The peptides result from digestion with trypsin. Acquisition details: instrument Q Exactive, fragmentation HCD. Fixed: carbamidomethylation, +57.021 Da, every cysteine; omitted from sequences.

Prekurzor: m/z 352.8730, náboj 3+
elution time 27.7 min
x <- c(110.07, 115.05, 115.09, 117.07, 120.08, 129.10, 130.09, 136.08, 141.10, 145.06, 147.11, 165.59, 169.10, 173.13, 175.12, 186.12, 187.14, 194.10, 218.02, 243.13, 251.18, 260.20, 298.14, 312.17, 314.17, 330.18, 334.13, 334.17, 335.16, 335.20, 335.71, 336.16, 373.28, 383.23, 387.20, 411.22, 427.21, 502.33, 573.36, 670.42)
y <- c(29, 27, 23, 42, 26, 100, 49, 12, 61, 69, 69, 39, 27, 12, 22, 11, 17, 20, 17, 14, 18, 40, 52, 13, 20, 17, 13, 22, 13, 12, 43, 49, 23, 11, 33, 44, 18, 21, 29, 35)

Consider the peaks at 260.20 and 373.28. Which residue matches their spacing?
Spacing 113.08 -> leucine or isoleucine (L/I), residue mass 113.08.

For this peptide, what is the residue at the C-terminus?
Lysine, K.

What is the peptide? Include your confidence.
{"SGK[GG]PAELLK": 0.99}

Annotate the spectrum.
117.07 is a2+, 129.10 is y1-H2O+, 130.09 is y1-NH3+, 141.10 is internal PA-CO, 145.06 is b2+, 147.11 is y1+, 169.10 is internal PA, 187.14 is y3++, 194.10 is b3++, 243.13 is internal EL, 260.20 is y2+, 298.14 is internal PAE, 314.17 is internal AEL, 335.71 is y6++, 373.28 is y3+, 387.20 is b3+, 411.22 is internal PAEL, 502.33 is y4+, 573.36 is y5+, 670.42 is y6+

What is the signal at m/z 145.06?
m/z 145.06 corresponds to b2+, i.e. the first 2 residues (SG), charge 1+.

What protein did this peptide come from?
Transketolase (TKT, P29401), residues 595 to 603.

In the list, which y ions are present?
y1, y2, y3, y4, y5 and y6.

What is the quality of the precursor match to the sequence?
Calculated m/z: 352.8731; error: -0.3 ppm.